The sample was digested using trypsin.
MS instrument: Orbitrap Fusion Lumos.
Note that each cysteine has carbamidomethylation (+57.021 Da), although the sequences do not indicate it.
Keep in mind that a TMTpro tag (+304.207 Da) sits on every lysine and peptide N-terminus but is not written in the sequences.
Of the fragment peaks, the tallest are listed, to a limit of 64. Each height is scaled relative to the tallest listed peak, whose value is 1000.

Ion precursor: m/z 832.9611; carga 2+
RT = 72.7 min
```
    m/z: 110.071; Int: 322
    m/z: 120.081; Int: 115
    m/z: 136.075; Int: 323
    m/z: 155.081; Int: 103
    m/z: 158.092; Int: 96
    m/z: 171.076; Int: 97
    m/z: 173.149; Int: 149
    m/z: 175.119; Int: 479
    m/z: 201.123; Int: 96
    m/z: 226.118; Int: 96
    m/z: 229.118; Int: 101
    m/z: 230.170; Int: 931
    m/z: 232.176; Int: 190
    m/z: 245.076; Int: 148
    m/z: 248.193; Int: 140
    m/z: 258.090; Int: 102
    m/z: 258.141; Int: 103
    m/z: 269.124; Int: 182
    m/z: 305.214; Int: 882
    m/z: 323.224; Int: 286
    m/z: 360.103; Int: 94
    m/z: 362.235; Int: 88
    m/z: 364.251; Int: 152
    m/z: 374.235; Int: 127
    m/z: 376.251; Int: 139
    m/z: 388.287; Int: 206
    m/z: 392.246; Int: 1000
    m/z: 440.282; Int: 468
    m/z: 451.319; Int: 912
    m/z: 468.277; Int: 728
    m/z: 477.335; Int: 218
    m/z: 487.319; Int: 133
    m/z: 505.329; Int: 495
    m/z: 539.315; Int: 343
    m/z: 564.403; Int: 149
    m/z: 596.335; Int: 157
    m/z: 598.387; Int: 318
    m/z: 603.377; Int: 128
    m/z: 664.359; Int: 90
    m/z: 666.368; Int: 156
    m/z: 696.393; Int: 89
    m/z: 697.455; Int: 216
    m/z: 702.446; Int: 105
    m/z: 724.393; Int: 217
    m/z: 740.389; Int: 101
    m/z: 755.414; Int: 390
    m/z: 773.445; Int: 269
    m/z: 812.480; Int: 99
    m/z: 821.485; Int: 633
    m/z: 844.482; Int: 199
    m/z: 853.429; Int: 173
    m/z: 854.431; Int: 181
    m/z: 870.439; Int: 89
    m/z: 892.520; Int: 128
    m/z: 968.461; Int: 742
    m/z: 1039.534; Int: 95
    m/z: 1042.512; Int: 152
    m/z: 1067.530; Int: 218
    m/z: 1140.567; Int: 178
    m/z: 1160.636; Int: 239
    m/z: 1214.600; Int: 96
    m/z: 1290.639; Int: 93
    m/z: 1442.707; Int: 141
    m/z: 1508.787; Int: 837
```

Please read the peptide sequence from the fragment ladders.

A precursor at m/z 832.9611 with charge 2+ means a neutral mass of 1663.908 Da.

y ions in order from the C-terminus, measured from water plus a proton (19.018):
y1 451.319: +432.301 = K(+304.21)
y2 598.387: +147.068 = F
y3 697.455: +99.068 = V
y4 812.480: +115.025 = D
Difference between MH+ and the last y ion: 852.43 = a gap (residues unknown)

Reading from the N-terminal end, the b series starts at a proton (1.007):
b1 468.277: +467.270 = Y with the terminal +304.21
b2 539.315: +71.038 = A
b3 596.335: +57.020 = G
b4 724.393: +128.058 = Q
b5 853.429: +129.036 = E
b6 968.461: +115.032 = D
b7 1067.530: +99.069 = V
b8 1214.600: +147.070 = F
(MH+ - H2O) less the final b ion: 432.30 = K(+304.21)

The peptide in the match is YAGQEDVFK, at 1663.907 Da by calculation.

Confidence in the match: secure, 99%
Interpreted peaks: y(1)+ 451.319 | whole tag 305.214 | b(6)+ 968.461 | b(1)+ 468.277 | a(1)+ 440.282 | b(2)+ 539.315 | imm. Y 136.075 | y(2)+ 598.387 | b(7)+ 1067.530 | b(4)+ 724.393 | y(3)+ 697.455 | b(5)+ M+1 854.431 | b(5)+ 853.429 | b(3)+ 596.335 | imm. F 120.081 | y(4)+ 812.480 | b(8)+ 1214.600 | a(7)+ 1039.534